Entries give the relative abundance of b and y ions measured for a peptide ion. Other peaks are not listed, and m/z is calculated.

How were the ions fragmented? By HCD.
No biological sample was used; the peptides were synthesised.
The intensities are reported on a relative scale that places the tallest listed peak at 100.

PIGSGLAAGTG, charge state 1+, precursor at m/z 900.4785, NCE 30
211.144 : 21.00 "b2"
268.166 : 26.00 "b3"
355.198 : 28.00 "b4"
412.219 : 62.01 "b5"
525.303 : 100.00 "b6"
596.340 : 85.99 "b7"
667.377 : 83.01 "b8"
690.342 : 21.00 "y9"

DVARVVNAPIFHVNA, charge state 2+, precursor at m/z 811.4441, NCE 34
204.098 : 3.00 "y2"
215.103 : 5.00 "b2"
286.140 : 6.00 "b3"
303.166 : 3.00 "y3"
377.714 : 3.00 "b7(2+)"
413.233 : 23.00 "b8(2+)"
440.225 : 25.00 "y4"
442.241 : 5.00 "b4"
461.759 : 29.00 "b9(2+)"
518.301 : 9.00 "b10(2+)"
541.309 : 3.00 "b5"
587.294 : 9.00 "y5"
591.835 : 6.00 "b11(2+)"
640.378 : 6.00 "b6"
660.365 : 62.99 "b12(2+)"
700.378 : 2.00 "y6"
704.396 : 1.00 "y13(2+)"
709.899 : 20.00 "b13(2+)"
753.931 : 3.00 "y14(2+)"
754.421 : 11.00 "b7"
766.920 : 13.00 "b14(2+)"
825.458 : 45.00 "b8"
868.468 : 3.00 "y8"
922.510 : 3.00 "b9"
982.510 : 1.00 "y9"
1035.595 : 48.00 "b10"
1081.579 : 2.00 "y10"
1182.663 : 100.00 "b11"
1319.722 : 4.00 "b12"

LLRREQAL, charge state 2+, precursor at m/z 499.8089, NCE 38
132.102 : 13.00 "y1"
203.139 : 7.00 "y2"
227.175 : 3.00 "b2"
270.192 : 3.00 "b4(2+)"
334.714 : 21.00 "b5(2+)"
383.277 : 2.00 "b3"
386.725 : 4.00 "y6(2+)"
398.743 : 5.00 "b6(2+)"
434.262 : 1.00 "b7(2+)"
443.267 : 100.00 "y7(2+)"
539.378 : 1.00 "b4"
616.341 : 5.00 "y5"
668.420 : 5.00 "b5"
772.442 : 2.00 "y6"

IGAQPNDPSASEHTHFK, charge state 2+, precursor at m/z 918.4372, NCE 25
171.113 : 6.67 "b2"
242.150 : 10.00 "b3"
294.181 : 6.67 "y2"
370.208 : 63.33 "b4"
431.240 : 10.00 "y3"
532.288 : 6.67 "y4"
669.347 : 6.67 "y5"
696.331 : 66.65 "b7"
733.837 : 76.66 "y13(2+)"
771.850 : 6.67 "b15(2+)"
797.866 : 3.33 "y14(2+)"
833.384 : 10.00 "y15(2+)"
845.384 : 13.33 "b16(2+)"
861.895 : 10.00 "y16(2+)"
885.421 : 6.67 "y7"
956.458 : 3.33 "y8"
1140.543 : 100.00 "y10"
1255.570 : 6.67 "y11"
1304.587 : 3.33 "b13"
1369.613 : 3.33 "y12"
1466.666 : 73.34 "y13"

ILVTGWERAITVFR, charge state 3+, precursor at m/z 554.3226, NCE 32
175.119 : 5.00 "y1"
227.175 : 18.99 "b2"
431.767 : 3.00 "y7(2+)"
522.303 : 1.00 "y4"
589.327 : 3.00 "y9(2+)"
617.838 : 14.00 "y10(2+)"
668.362 : 42.99 "y11(2+)"
706.425 : 2.00 "y6"
717.896 : 100.00 "y12(2+)"
774.438 : 32.01 "y13(2+)"

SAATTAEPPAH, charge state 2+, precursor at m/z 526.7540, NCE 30
156.077 : 12.00 "y1"
159.076 : 40.99 "b2"
230.114 : 18.99 "b3"
324.167 : 7.00 "y3"
331.161 : 10.00 "b4"
361.677 : 6.00 "y7(2+)"
421.219 : 100.00 "y4"
550.262 : 12.00 "y5"
621.299 : 22.00 "y6"
722.347 : 34.01 "y7"
823.394 : 18.99 "y8"
894.432 : 10.00 "y9"

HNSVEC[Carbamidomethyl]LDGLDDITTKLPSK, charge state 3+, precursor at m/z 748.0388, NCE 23
147.113 : 11.00 "y1"
252.109 : 54.98 "b2"
331.198 : 93.99 "y3"
387.740 : 9.00 "y7(2+)"
438.210 : 9.00 "b4"
444.282 : 58.98 "y4"
501.795 : 37.99 "y9(2+)"
506.711 : 9.00 "b9(2+)"
559.309 : 23.00 "y10(2+)"
567.252 : 23.00 "b5"
615.851 : 8.00 "y11(2+)"
644.361 : 66.99 "y12(2+)"
673.424 : 31.01 "y6"
678.280 : 6.00 "b12(2+)"
701.875 : 11.00 "y13(2+)"
727.283 : 11.00 "b6"
734.822 : 8.00 "b13(2+)"
774.472 : 75.98 "y7"
838.432 : 18.99 "y15(2+)"
840.367 : 22.00 "b7"
887.556 : 9.00 "y8"
899.917 : 10.00 "b16(2+)"
902.953 : 24.00 "y16(2+)"
952.488 : 18.99 "y17(2+)"
955.394 : 52.98 "b8"
956.459 : 85.99 "b17(2+)"
996.004 : 100.00 "y18(2+)"
1002.583 : 21.00 "y9"
1012.415 : 37.01 "b9"
1048.502 : 18.01 "b19(2+)"
1053.025 : 79.98 "y19(2+)"
1117.610 : 41.99 "y10"
1125.499 : 9.00 "b10"
1240.526 : 9.00 "b11"
1355.553 : 32.01 "b12"
1468.637 : 8.00 "b13"

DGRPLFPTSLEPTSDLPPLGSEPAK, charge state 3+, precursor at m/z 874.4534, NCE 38
147.113 : 12.00 "y1"
218.150 : 6.00 "y2"
315.203 : 36.01 "y3"
329.157 : 18.99 "b3"
343.685 : 1.00 "b6(2+)"
392.211 : 2.00 "b7(2+)"
399.721 : 6.00 "y8(2+)"
444.245 : 4.00 "y4"
448.248 : 14.00 "y9(2+)"
486.251 : 10.00 "b9(2+)"
531.277 : 5.00 "y5"
539.294 : 11.00 "b5"
588.299 : 18.01 "y6"
686.362 : 56.98 "b6"
701.383 : 8.00 "y7"
769.391 : 2.00 "y15(2+)"
798.436 : 33.01 "y8"
807.394 : 1.00 "b15(2+)"
884.462 : 7.00 "b8"
895.488 : 100.00 "y9"
971.495 : 17.00 "b9"
1008.572 : 9.00 "y10"
1084.579 : 9.00 "b10"
1098.575 : 4.00 "y21(2+)"
1123.599 : 3.00 "y11"
1210.631 : 3.00 "y12"
1213.621 : 35.01 "b11"
1311.679 : 3.00 "y13"
1408.732 : 5.00 "y14"
1498.754 : 2.00 "b14"
1613.781 : 9.00 "b15"

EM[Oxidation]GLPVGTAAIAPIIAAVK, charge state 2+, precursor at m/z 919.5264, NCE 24
147.113 : 4.00 "y1"
277.085 : 5.00 "b2"
334.107 : 18.99 "b3"
447.191 : 42.99 "b4"
598.374 : 5.00 "y13(2+)"
643.312 : 12.00 "b6"
696.435 : 85.99 "y15(2+)"
700.333 : 4.00 "b7"
711.476 : 11.00 "y7"
781.487 : 4.00 "y17(2+)"
782.513 : 21.00 "y8"
801.381 : 4.00 "b8"
895.598 : 15.00 "y9"
966.635 : 16.00 "y10"
1037.672 : 15.00 "y11"
1056.539 : 7.00 "b11"
1127.577 : 6.00 "b12"
1138.719 : 16.00 "y12"
1195.741 : 60.01 "y13"
1391.862 : 100.00 "y15"

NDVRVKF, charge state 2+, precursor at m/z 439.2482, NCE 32
166.086 : 100.00 "y1"
230.077 : 40.99 "b2"
294.181 : 11.00 "y2"
324.713 : 40.99 "y5(2+)"
329.146 : 9.00 "b3"
382.227 : 8.00 "y6(2+)"
485.247 : 39.99 "b4"
549.351 : 42.99 "y4"
584.315 : 20.00 "b5"
648.419 : 99.02 "y5"
712.410 : 47.00 "b6"
763.446 : 62.99 "y6"